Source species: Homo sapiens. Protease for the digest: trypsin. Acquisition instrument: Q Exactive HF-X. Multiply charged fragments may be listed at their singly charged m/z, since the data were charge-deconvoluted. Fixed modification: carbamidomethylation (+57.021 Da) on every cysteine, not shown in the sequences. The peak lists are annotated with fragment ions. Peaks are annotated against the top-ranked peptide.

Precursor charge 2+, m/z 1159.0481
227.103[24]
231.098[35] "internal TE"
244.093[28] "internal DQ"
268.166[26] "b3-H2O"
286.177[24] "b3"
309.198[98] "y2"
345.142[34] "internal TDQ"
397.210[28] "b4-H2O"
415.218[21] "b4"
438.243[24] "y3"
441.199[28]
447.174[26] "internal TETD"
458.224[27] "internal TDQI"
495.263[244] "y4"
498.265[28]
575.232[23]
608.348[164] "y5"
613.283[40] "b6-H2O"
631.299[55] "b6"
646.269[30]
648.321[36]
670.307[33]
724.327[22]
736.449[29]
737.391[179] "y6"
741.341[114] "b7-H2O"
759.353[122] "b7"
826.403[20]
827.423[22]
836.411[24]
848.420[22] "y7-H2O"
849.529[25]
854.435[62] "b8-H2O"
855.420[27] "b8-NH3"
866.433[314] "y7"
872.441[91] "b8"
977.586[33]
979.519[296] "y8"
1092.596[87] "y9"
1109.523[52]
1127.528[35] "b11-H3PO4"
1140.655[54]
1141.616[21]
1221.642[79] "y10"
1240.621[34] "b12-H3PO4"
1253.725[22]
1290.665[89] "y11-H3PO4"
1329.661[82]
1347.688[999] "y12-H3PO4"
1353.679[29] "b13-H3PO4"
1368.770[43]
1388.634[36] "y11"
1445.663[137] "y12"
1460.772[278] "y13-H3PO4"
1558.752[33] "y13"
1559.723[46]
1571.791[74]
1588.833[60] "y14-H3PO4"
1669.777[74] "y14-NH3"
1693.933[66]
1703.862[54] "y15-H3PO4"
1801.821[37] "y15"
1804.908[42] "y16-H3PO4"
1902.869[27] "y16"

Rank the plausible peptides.
IATETDQIGS[Phospho]EIIEELGEQR[Label:13C(6)] (confidence 99%)

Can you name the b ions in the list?
b3, b4, b6, b7 and b8.